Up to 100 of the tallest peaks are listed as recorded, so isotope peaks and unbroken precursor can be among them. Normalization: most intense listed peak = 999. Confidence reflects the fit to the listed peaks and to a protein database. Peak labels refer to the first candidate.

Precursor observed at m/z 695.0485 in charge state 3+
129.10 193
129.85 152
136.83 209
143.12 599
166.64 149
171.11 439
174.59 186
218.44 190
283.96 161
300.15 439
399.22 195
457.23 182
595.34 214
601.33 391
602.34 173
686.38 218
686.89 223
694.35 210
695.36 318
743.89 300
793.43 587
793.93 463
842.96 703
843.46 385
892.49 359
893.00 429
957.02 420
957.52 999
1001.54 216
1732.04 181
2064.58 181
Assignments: 601.33 (y(5)), 1001.54 (y(9)), 686.38 (y(12)++), 743.89 (y(13)++), 793.43 (y(14)++), 842.96 (y(15)++), 892.49 (y(16)++), 957.02 (y(17)++), 171.11 (b(2)), 300.15 (b(3)), 399.22 (b(4)), 143.12 (a(2)), 457.23 (internal VDEL), 793.93 (y(14)++ 13C), 843.46 (y(15)++ 13C)
Plausible peptides: {"AVEVVVDELKANSKPVETR": "probable"}
Mass error: -4.0 ppm
Matched intensity: 59%
Backbone bonds with an ion: 8 of 18
From protein: Chaperonin GroEL (groL, A0A4P9CBZ7)
Protein positions: 122-140
Precursor neutral mass: 2082.124 Da

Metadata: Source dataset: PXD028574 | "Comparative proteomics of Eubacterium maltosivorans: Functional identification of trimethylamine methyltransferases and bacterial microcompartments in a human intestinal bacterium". Source species: Eubacterium maltosivorans. Recorded for this sample: material: cells; medium: basal medium with 2.5 g/L peptone and 2.5 g/L yeast extract; treatment: carnitine; dose: 20 mM; time: late exponential phase. Peptides were generated by digestion with trypsin. Which instrument and fragmentation? Orbitrap Exploris 480 and HCD.